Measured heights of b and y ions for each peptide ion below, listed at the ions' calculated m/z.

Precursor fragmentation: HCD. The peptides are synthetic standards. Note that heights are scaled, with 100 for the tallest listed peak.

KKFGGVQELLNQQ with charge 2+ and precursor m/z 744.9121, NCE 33
[147.076, 100] <y1>, [257.197, 19] <b2>, [275.135, 37] <y2>, [389.178, 29] <y3>, [404.266, 10] <b3>, [437.743, 15] <b8++>,
[461.287, 7] <b4>, [494.285, 31] <b9++>, [502.262, 7] <y4>, [518.309, 7] <b5>, [550.827, 20] <b10++>, [607.848, 22] <b11++>,
[615.346, 8] <y5>, [617.377, 25] <b6>, [671.878, 26] <b12++>, [745.436, 70] <b7>, [874.478, 29] <b8>, [971.516, 3] <y8>,
[987.562, 40] <b9>, [1100.646, 44] <b10>, [1214.689, 27] <b11>, [1342.748, 7] <b12>

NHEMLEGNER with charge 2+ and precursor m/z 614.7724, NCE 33
[175.119, 25] <y1>, [252.109, 100] <b2>, [304.162, 3] <y2>, [381.152, 37] <b3>, [475.226, 29] <y4>, [512.192, 11] <b4>,
[557.751, 34] <y9++>, [604.269, 27] <y5>, [625.276, 4] <b5>, [717.353, 36] <y6>, [848.393, 73] <y7>, [977.436, 95] <y8>

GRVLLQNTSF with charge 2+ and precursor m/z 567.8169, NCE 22
[166.086, 58] <y1>, [214.130, 4] <b2>, [253.118, 89] <y2>, [313.198, 5] <b3>, [334.216, 4] <b6++>, [354.166, 13] <y3>,
[391.238, 14] <b7++>, [426.282, 32] <b4>, [441.761, 67] <b8++>, [468.209, 14] <y4>, [485.277, 26] <b9++>, [539.366, 52] <b5>,
[596.267, 20] <y5>, [667.425, 64] <b6>, [709.352, 10] <y6>, [781.468, 48] <b7>, [822.436, 1] <y7>, [882.516, 100] <b8>,
[921.504, 2] <y8>, [969.548, 61] <b9>